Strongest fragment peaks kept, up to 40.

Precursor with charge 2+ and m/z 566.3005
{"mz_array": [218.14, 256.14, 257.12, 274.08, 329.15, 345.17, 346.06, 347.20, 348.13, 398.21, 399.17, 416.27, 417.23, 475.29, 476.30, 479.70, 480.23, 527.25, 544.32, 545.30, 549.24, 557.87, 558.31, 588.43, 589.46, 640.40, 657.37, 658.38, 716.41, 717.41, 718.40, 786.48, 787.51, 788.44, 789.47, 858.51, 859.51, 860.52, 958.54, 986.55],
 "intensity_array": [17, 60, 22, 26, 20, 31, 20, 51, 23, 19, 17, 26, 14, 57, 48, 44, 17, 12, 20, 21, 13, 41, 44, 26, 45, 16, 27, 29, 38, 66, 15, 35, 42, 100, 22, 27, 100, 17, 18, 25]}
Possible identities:
1. SSVAAQLQEAK	confident, 99%
Modified residues: none | Matched intensity: 43% | Protein: Uncharacterized protein (AB1Y20_007492, A0AB34IVK8) | Species: Prymnesium parvum | Stretches of unproven order: A10-K11
Peak identities:
y(2): 218.14
y(3): 347.20
y(4): 475.29
y(5): 588.43
y(6): 716.41
y(7): 787.51
y(8): 858.51
y(9)(2+): 479.70
b(3): 274.08
b(4): 345.17
b(5): 416.27
b(6): 544.32
b(7): 657.37
y(3)-H2O: 329.15
b(3)-H2O: 256.14
b(5)-H2O: 398.21
b(6)-NH3: 527.25
b(7)-NH3: 640.40

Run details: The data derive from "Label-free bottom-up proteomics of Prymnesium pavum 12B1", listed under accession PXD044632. The origin of the sample is Prymnesium parvum. The digesting enzyme was trypsin. MS instrument: Orbitrap Fusion | fragmentation: CID. Fragment m/z values are accurate only to about 0.5.